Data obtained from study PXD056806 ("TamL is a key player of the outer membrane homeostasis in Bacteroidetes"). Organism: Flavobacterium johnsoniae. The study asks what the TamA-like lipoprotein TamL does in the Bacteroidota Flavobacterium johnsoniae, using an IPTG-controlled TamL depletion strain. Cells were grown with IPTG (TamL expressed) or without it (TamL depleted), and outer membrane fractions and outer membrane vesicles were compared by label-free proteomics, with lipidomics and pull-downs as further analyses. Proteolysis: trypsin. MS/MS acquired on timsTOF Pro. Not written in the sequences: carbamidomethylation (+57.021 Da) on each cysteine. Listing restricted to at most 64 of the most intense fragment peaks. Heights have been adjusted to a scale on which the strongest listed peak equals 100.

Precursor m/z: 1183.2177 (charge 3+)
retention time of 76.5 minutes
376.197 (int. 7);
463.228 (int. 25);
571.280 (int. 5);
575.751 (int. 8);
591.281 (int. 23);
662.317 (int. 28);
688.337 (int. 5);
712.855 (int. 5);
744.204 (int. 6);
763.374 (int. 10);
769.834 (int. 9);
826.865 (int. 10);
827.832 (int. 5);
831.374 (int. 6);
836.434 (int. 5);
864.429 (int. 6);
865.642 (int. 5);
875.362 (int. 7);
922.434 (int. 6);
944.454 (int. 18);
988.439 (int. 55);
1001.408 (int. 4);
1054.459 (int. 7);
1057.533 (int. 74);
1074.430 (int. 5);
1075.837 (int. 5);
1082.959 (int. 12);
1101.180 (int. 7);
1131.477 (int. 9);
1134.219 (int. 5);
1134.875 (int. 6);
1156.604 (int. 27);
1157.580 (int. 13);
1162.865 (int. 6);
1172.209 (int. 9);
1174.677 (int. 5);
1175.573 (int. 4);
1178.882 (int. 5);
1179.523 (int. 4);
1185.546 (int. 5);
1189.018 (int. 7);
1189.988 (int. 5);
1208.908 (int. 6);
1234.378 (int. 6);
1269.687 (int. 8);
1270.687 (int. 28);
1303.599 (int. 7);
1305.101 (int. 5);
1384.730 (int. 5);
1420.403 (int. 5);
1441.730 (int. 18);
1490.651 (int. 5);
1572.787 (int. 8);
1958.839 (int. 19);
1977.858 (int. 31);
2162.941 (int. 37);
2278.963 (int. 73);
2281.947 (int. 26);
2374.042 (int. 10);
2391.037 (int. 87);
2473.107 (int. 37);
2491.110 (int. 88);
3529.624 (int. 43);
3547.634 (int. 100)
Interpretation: AIGQSNEMLIVIDGMPINN[Deamidated]GNNTNDGTTAQSSGGR [55%] or AIGQSNEMLIVIDGMPINNGNNTN[Deamidated]DGTTAQSSGGR [10%] or AIGQSNEMLIVIDGMPIN[Deamidated]NGNNTNDGTTAQSSGGR [10%] or AIGQSNEMLIVIDGMPINNGN[Deamidated]NTNDGTTAQSSGGR [10%] or something unlisted [15%]
The fragments leave the site open.
Neutral mass: 3546.631 Da
Interpreted peaks for the leading candidate:
376.197: y4+
463.228: y5+
571.280: b6+
575.751: y12++
591.281: y6+
662.317: y7+
763.374: y8+
831.374: b8+
864.429: y9+
944.454: b9+
988.439: y20++
1057.533: b10+
1131.477: y23-NH3++
1156.604: b11+
1269.687: b12+
1384.730: b13+
1441.730: b14+
1572.787: b15+
1958.839: y20-NH3+
2278.963: y23+
2374.042: y24-H2O+
2473.107: y25-H2O+
2491.110: y25+
3547.634: precursor+